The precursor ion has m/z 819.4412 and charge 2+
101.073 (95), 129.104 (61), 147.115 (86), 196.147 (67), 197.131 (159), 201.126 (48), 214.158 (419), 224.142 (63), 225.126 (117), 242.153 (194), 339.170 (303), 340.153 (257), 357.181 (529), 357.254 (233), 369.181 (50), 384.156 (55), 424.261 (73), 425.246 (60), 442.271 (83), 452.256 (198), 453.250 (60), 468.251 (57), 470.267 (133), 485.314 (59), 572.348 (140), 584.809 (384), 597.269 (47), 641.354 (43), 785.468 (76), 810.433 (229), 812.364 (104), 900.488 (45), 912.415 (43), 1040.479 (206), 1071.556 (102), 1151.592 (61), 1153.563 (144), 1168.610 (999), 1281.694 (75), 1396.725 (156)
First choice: QIDLPGNDNVSGAPLK - 99%
Matched intensity: 85%
Bonds covered: 10 of 15
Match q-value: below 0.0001
Observed mass: 1636.868 Da
Residues whose order the peaks leave open: Q1-I2, G6-N7, N9-V10, G12-A13, P14-L15
Fragment assignments: [(147.12, "y1"), (357.25, "y3"), (485.31, "y5"), (572.35, "y6"), (785.47, "y8"), (900.49, "y9"), (1071.56, "y11"), (1168.61, "y12"), (584.81, "y12(2+)"), (1281.69, "y13"), (641.35, "y13(2+)"), (1396.73, "y14"), (242.15, "b2"), (357.18, "b3"), (470.27, "b4"), (1153.56, "b11"), (129.10, "y1-18"), (1151.59, "y12-17"), (224.14, "b2-18"), (225.13, "b2-17"), (339.17, "b3-18"), (340.15, "b3-17"), (452.26, "b4-18"), (101.07, "a1"), (214.16, "a2"), (442.27, "a4"), (810.43, "p-18(2+)"), (384.16, "internal PGND"), (597.27, "internal PGNDNV")]

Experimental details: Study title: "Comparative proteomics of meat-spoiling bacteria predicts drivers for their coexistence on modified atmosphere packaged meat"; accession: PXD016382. Sample details: material: bacterial cells; medium: meat simulation medium; time: exponential growth phase. The sample was digested using trypsin. The mass spectrometer used was Q Exactive HF-X, with HCD as the fragmentation method.